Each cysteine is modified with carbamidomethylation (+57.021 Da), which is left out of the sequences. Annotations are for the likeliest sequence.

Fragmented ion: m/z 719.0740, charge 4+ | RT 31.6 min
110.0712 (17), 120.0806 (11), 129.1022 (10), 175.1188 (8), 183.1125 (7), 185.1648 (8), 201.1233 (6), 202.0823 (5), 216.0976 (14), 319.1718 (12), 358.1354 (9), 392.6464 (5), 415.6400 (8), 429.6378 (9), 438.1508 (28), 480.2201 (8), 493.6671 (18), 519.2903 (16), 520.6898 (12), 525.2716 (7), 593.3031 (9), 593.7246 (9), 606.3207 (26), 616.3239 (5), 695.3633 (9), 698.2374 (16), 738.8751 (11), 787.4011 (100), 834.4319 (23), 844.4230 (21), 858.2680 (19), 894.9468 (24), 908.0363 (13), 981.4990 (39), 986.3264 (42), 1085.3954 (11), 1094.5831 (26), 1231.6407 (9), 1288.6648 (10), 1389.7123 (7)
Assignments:
y1 +R: 175.1188
y3 +SG: 319.1718
y5 +SL: 519.2903
y6 +S: 606.3207
y8 +DL: 834.4319
y9 +F: 981.4990
y10 +L: 1094.5831
y11 +H: 1231.6407
y11²⁺: 616.3239
y12 +G: 1288.6648
y13 +T: 1389.7123
y13²⁺: 695.3633
y14²⁺ +S: 738.8751
y15²⁺ +P: 787.4011
y15³⁺: 525.2716
y16²⁺ +N: 844.4230
y17²⁺ +T: 894.9468
b2 +SN: 202.0823
b6: 698.2374
b7 +C: 858.2680
b7²⁺: 429.6378
b8 +Q: 986.3264
b8²⁺: 493.6671
b9 +V: 1085.3954
b10²⁺ +T: 593.7246
VT-H2O internal: 183.1125
VT internal: 201.1233
TN internal: 216.0976
PSTGH internal: 480.2201
PSTGHL internal: 593.3031
immonium H: 110.0712
immonium F: 120.0806
Peptide matches:
#1 SNEHDDCQVTNPSTGHLFDLSSLSGR (99%)
PTMs: only the fixed ones
Elemental formula: C117H181N37O46S
Monoisotopic mass: 2872.2682 Da
Matched intensity: 86%
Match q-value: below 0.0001
Neutral mass: 2872.267 Da
Residues the ladder does not order: S1-N2, E3-D6, D19-L20, S22-L23, S24-G25

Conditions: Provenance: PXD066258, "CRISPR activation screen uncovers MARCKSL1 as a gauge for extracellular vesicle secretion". In terms of species, the sample is from Homo sapiens. Digestion of the proteins employed trypsin. For these spectra the fragmentation method was HCD.